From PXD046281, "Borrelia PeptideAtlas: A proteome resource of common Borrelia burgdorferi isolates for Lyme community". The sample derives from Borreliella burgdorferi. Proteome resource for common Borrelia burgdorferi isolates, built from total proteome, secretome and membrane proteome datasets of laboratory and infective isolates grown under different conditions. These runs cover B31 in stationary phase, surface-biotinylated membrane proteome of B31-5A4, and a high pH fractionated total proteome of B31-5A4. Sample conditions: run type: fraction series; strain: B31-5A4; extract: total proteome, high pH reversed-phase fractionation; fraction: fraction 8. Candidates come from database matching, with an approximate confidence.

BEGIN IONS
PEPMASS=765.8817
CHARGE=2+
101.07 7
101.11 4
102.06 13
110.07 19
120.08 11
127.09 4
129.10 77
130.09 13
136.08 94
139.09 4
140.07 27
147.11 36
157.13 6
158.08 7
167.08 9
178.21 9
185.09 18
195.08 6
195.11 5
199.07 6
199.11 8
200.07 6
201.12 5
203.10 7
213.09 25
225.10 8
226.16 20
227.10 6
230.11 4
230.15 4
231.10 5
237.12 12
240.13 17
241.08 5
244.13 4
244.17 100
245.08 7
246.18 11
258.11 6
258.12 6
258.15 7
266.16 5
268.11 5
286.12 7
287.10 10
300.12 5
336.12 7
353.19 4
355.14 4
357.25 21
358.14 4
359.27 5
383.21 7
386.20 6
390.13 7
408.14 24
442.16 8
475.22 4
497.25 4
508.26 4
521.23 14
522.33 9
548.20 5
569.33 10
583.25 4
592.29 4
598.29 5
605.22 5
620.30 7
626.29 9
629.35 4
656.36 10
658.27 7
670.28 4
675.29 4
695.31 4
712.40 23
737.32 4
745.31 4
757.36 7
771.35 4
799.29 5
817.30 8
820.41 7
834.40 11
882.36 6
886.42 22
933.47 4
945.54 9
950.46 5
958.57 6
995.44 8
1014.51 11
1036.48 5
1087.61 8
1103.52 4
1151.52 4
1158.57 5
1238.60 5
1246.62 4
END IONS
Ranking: unknown
Precursor neutral mass: 1529.749 Da